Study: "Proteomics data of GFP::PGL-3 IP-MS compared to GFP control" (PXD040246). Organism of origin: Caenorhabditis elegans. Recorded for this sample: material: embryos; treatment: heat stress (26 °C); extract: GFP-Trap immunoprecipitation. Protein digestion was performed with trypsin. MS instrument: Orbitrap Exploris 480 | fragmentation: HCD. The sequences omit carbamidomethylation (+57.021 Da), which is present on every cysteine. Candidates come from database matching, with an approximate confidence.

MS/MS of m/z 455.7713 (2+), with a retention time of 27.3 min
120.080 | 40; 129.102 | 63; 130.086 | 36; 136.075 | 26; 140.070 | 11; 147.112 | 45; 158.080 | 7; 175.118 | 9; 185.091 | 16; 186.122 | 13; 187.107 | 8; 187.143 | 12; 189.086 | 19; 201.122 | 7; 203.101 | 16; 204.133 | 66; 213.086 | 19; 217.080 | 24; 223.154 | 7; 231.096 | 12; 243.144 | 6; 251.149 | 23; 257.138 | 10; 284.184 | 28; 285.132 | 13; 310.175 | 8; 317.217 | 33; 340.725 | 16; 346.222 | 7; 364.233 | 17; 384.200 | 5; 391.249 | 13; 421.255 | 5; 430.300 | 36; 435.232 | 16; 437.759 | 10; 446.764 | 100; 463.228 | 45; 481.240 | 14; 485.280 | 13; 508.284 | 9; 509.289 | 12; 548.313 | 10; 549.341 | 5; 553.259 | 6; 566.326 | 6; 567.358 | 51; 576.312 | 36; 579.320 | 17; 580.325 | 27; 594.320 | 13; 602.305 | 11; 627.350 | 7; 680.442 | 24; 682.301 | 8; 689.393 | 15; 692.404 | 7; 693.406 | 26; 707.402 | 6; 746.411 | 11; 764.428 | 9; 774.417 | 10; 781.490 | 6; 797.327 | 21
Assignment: ETIHLLGK
How sure: confident
Chemical formula: C41H71N11O12 | Precursor mass error: -0.4 ppm | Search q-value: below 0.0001 | Precursor neutral mass: 909.528 Da | Order not shown by the fragments: none
Explained peaks: 147.112 y1; 204.133 y2; 317.217 y3; 430.300 y4; 567.358 y5; 284.184 y5(2+); 680.442 y6; 340.725 y6(2+); 781.490 y7; 391.249 y7(2+); 231.096 b2; 481.240 b4; 594.320 b5; 707.402 b6; 764.428 b7; 129.102 y1-H2O; 130.086 y1-NH3; 186.122 y2-H2O; 187.107 y2-NH3; 213.086 b2-H2O; 463.228 b4-H2O; 576.312 b5-H2O; 689.393 b6-H2O; 746.411 b7-H2O; 203.101 a2; 566.326 a5; 446.764 p-H2O(2+); 223.154 internal IH-CO; 251.149 internal IH; 364.233 internal IHL; 421.255 internal HLLG